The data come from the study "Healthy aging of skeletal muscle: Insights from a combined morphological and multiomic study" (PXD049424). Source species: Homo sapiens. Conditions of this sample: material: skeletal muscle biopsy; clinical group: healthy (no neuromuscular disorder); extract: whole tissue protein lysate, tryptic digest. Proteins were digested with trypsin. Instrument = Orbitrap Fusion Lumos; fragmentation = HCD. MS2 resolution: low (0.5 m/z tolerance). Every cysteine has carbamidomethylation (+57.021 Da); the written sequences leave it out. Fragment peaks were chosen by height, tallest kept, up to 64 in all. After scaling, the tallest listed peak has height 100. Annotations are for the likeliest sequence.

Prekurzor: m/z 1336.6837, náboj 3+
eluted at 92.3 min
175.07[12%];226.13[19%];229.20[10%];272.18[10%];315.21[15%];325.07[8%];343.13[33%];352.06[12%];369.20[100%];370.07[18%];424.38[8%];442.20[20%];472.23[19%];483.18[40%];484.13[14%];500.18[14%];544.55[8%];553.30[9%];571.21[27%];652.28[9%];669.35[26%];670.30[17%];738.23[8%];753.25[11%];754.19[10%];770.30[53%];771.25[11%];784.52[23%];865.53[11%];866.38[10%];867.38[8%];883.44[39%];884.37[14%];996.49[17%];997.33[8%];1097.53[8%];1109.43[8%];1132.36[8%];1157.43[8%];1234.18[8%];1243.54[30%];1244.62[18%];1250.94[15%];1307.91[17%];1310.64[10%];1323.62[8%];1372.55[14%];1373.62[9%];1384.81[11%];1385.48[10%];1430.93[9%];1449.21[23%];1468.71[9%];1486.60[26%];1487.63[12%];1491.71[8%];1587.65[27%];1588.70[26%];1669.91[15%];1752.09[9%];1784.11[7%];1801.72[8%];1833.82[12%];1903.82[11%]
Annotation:
- 175.07: y1
- 226.13: b3-H2O
- 272.18: y2
- 325.07: b4-H2O
- 343.13: b4
- 352.06: y3-NH3
- 369.20: y3
- 370.07: y3 M+1
- 442.20: b5
- 553.30: b6-H2O
- 571.21: b6
- 652.28: b7-H2O or y5-H2O
- 669.35: b13(2+)
- 670.30: y5 or b7
- 753.25: y6-H2O
- 865.53: b18(2+)
- 883.44: b9
- 884.37: y7
- 996.49: b10 or b20(2+)
- 1157.43: y9
- 1373.62: y11
- 1385.48: y25(2+)
- 1449.21: y26(2+)
- 1487.63: y12
- 1588.70: y13
- 1669.91: y30(2+) or b32(2+)
- 1784.11: y32(2+)
- 1833.82: y33(2+)
- 1903.82: y16
Matches:
  ATAVVEVNVLDKPGPPAAFDITDVTNESCLLTWN(deam)PPR (20%)
  ATAVVEVN(deam)VLDKPGPPAAFDITDVTNESCLLTWNPPR (15%)
  other (65%)
The doubt is over which residue is modified.
Observed mass: 4007.029 Da